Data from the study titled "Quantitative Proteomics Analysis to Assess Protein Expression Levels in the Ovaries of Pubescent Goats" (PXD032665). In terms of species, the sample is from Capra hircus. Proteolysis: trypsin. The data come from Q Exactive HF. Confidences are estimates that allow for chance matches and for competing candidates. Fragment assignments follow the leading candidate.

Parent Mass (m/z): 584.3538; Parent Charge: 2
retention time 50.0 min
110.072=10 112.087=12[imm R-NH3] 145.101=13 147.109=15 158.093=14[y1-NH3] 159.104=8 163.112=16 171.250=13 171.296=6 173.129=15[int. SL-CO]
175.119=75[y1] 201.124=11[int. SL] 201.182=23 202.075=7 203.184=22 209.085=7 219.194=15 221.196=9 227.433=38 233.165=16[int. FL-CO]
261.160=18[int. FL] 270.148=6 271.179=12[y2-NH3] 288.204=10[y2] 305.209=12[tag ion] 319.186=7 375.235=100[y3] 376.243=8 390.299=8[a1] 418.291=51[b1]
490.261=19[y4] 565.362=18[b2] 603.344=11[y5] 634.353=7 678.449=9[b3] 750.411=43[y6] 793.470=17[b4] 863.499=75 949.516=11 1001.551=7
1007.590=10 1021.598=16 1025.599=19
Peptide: [+304.2054]-LFLDSLR [confident, 99%]
PTMs: an iTRAQ 8-plex tag on the N-terminus; Formula: C47[13C]7H90N13[15N]O14; Theoretical neutral mass: 1166.6966 Da; Precursor mass error: -3.1 ppm; Cleavages seen: 6 of 6; Measured neutral mass: 1166.693 Da; Residues the ladder does not order: none